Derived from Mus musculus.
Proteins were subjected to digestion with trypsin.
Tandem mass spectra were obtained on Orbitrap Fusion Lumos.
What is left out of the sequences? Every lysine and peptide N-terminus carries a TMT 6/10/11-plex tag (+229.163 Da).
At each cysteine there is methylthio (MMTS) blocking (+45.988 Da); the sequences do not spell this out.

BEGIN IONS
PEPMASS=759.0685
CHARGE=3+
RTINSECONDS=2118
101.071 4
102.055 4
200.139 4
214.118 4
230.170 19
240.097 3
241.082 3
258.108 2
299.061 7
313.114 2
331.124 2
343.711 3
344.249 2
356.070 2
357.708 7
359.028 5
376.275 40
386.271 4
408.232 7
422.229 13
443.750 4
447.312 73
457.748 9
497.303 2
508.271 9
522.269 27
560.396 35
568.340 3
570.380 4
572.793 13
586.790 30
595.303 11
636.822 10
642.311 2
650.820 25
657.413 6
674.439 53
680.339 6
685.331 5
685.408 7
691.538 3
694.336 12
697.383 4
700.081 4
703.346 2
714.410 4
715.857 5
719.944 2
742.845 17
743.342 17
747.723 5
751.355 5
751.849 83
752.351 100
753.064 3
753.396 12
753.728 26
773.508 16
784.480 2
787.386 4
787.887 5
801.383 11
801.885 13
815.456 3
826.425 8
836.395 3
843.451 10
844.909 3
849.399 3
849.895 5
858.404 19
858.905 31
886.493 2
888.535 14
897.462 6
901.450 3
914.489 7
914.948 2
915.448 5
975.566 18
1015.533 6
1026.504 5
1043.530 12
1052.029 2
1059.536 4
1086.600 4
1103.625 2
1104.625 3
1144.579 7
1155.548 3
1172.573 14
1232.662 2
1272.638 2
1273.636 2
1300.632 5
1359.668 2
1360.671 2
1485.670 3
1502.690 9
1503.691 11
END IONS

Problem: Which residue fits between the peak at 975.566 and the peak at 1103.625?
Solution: The interval measures 128.059 and matches glutamine (Q), residue mass 128.059.

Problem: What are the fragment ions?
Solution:
- 376.275: y1
- 447.312: y2
- 560.396: y3
- 674.439: y4
- 773.508: y5
- 888.535: y6
- 975.566: y7
- 1103.625: y8
- 1232.662: y9
- 386.271: b1
- 714.410: b4
- 357.708: b4^2+
- 843.451: b5
- 422.229: b5^2+
- 914.489: b6
- 457.748: b6^2+
- 1043.530: b7
- 522.269: b7^2+
- 1172.573: b8
- 586.790: b8^2+
- 1300.632: b9
- 650.820: b9^2+
- 694.336: b10^2+
- 1502.690: b11
- 751.849: b11^2+
- 801.383: b12^2+
- 858.404: b13^2+
- 914.948: b14^2+
- 657.413: y4-NH3
- 1086.600: y8-NH3
- 497.303: b2-NH3
- 568.340: b3-NH3
- 697.383: b4-NH3
- 826.425: b5-NH3
- 897.462: b6-NH3
- 1026.504: b7-NH3
- 1155.548: b8-NH3
- 642.311: b9-NH3^2+
- 685.331: b10-H2O^2+
- 1485.670: b11-NH3
- 742.845: b11-H2O^2+
- 743.342: b11-NH3^2+
- 849.399: b13-H2O^2+
- 849.895: b13-NH3^2+
- 815.456: a5
- 886.493: a6
- 1015.533: a7
- 1144.579: a8
- 1272.638: a9
- 753.064: precursor-H2O^3+
- 753.396: precursor-NH3^3+
- 214.118: int. VN
- 240.097: int. EQ-H2O
- 258.108: int. EQ
- 313.114: int. QSN[Deamidated]-H2O
- 331.124: int. QSN[Deamidated]
- 101.071: imm. Q
- 102.055: imm. E
- 230.170: whole tag
- 752.351: b11^2+ M+1
- 753.728: precursor-NH3^3+ M+1
- 801.885: b12^2+ M+1
- 858.905: b13^2+ M+1
- 1273.636: a9 M+1
- 1503.691: b11 M+1

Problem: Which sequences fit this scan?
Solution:
1) RQAEEAEEQSN[Deamidated]VNLAK (near certain, 99%)

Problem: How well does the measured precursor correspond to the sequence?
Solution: We calculate m/z 759.0692, so the error is -0.9 ppm.

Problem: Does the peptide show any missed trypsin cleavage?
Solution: Missed cleavage count: 1; located after R1.